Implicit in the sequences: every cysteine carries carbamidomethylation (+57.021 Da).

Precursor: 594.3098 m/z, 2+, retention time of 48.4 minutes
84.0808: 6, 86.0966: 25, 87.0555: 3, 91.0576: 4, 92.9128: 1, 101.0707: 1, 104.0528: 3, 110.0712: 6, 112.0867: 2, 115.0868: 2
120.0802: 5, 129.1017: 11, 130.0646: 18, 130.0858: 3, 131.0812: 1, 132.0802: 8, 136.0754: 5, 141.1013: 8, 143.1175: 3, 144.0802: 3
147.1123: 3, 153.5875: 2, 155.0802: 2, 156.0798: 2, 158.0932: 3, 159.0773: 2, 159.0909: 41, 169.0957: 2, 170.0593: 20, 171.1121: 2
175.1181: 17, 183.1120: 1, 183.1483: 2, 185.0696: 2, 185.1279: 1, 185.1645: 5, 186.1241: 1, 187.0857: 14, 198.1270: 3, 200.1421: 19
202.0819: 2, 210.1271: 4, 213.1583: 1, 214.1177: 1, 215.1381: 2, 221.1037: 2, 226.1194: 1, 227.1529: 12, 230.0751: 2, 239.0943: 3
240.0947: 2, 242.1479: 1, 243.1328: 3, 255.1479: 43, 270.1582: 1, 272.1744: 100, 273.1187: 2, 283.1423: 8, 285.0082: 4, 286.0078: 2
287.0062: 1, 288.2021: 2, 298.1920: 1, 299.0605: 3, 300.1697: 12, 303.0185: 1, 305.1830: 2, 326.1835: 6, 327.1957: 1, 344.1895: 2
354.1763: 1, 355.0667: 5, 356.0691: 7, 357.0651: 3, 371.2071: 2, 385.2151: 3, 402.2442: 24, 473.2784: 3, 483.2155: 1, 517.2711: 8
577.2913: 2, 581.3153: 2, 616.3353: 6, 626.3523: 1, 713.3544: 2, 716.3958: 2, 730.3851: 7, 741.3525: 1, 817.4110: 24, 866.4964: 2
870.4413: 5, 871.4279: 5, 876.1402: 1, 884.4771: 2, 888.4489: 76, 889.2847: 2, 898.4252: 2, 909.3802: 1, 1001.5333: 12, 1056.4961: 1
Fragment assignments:
- 175.1181: y1+ +R
- 288.2021: y2+ +L
- 402.2442: y3+ +N
- 517.2711: y4+ +D
- 616.3353: y5+ +V
- 730.3851: y6+ +N
- 817.4110: y7+ +S
- 888.4489: y8+ +A
- 1001.5333: y9+ +I
- 300.1697: b2+ +WI
- 371.2071: b3+ +A
- 158.0932: y1-NH3+
- 385.2151: y3-NH3+
- 713.3544: y6-NH3+
- 870.4413: y8-H2O+
- 871.4279: y8-NH3+
- 272.1744: a2+
- 131.0812: int AS-CO
- 159.0773: int AS
- 185.1279: int IA
- 186.1241: int NV-CO
- 202.0819: int SN
- 214.1177: int NV
- 230.0751: int DN
- 273.1187: int ASN
- 86.0966: imm. L/I
- 87.0555: imm. N
- 112.0867: imm. R-NH3
- 159.0909: imm. W
Shortlist:
  WIASNVDNLR	0.99
Intensity explained: 56%
Backbone bonds with an ion: 9 of 9
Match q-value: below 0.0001
Species: Nitrospira moscoviensis
Order taken from the database: none

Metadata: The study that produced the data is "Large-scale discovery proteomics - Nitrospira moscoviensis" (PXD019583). In terms of species, the sample is from Nitrospira moscoviensis. Experimental condition: run type: fraction series; strain: M-1; genome: NZ_CP011801.1; material: cells; medium: NOB mineral salts medium with nitrite; setting: membrane bioreactor, steady state; extract: soluble protein fraction, high pH reversed-phase fractionated; fraction: high pH fraction 6. Digest: trypsin. Which instrument? Q Exactive.